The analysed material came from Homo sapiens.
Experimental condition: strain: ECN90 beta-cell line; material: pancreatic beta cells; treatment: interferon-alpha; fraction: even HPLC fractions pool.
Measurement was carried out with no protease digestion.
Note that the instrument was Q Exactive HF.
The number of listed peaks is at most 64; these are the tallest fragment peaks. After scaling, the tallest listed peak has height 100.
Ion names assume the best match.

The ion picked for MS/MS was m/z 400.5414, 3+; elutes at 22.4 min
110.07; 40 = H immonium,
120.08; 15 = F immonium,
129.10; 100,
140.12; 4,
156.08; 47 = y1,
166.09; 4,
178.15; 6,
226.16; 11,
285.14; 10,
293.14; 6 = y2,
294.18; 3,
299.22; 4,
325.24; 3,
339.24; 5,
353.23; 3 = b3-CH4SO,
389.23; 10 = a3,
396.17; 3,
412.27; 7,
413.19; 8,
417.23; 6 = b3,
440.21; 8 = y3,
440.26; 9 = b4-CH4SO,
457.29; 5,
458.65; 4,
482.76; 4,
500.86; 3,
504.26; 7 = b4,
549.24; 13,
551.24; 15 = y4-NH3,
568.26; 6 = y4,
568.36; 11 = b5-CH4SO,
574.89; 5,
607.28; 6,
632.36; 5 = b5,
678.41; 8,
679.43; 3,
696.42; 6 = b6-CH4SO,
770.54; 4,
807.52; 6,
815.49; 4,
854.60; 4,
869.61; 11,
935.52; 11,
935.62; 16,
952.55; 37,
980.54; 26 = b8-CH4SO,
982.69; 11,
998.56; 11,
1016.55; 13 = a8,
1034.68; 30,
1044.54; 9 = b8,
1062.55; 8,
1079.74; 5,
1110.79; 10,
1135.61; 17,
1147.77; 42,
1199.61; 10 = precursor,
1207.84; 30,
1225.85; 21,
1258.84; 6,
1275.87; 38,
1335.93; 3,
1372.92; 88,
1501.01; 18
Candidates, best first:
- RM(ox)ISKQFHH (confidence 99%)
Modifications: oxidation on M2
Elemental formula: C52H82N18O13S
Precursor error: -0.5 ppm
Explained intensity: 28%
Bond coverage: 6 of 8
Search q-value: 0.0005
Measured neutral mass: 1198.602 Da